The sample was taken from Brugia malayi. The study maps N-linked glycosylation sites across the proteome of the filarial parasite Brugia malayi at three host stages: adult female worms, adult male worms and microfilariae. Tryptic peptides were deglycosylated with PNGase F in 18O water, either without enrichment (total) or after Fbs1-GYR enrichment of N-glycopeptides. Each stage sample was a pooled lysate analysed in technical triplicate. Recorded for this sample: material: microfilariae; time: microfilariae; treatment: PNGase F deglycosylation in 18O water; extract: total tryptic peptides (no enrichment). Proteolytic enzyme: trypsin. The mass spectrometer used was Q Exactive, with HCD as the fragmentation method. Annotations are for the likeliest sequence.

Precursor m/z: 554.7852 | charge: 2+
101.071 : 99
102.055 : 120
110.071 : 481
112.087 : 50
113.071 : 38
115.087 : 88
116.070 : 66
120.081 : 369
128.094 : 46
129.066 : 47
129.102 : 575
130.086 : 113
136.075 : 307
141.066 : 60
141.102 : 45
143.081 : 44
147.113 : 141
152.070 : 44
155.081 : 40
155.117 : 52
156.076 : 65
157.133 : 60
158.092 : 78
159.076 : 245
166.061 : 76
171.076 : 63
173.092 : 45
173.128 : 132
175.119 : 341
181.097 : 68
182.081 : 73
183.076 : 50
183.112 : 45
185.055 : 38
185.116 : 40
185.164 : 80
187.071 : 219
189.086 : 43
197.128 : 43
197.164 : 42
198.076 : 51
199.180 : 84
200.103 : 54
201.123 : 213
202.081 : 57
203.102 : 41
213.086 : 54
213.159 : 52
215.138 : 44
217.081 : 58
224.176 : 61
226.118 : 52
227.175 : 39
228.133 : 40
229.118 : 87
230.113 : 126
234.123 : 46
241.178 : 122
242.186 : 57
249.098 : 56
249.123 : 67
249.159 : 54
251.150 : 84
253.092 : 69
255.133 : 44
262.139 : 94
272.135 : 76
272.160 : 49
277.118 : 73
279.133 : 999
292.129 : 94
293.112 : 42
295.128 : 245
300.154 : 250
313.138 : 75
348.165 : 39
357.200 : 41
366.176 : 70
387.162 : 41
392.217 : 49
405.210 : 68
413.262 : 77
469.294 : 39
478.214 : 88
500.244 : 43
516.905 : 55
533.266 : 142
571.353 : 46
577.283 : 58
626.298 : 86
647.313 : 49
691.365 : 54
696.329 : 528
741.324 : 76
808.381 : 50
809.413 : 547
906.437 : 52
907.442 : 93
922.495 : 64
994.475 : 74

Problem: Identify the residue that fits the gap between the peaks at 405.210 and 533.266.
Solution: The residue mass of glutamine (Q) is 128.059, which matches the gap of 128.056.

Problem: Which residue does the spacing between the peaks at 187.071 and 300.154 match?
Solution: The gap comes to 113.083. The residue that fits is leucine or isoleucine (L/I), residue mass 113.084.

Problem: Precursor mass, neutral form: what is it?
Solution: Taking the proton mass 1.00728 off the m/z and then multiplying by 2 gives 1107.556 Da.

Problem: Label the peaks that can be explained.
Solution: 101.071 -> Imm-Q, 102.055 -> Imm-E, 112.087 -> Imm-R-NH3, 136.075 -> Imm-Y, 158.092 -> y1-NH3, 159.076 -> a2, 175.119 -> y1, 187.071 -> b2, 272.160 -> a3, 300.154 -> b3, 405.210 -> y3, 533.266 -> y4, 696.329 -> y5, 809.413 -> y6, 922.495 -> y7

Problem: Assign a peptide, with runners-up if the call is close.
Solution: DAILYQTER
Certainty: near certain, 99%
Apparently also in the isolation window: IHDLEAELDGEQHR (3+), giving 251.150 -> b2, 366.176 -> b3, 626.298 -> y5, 741.324 -> y6, 808.381 -> b7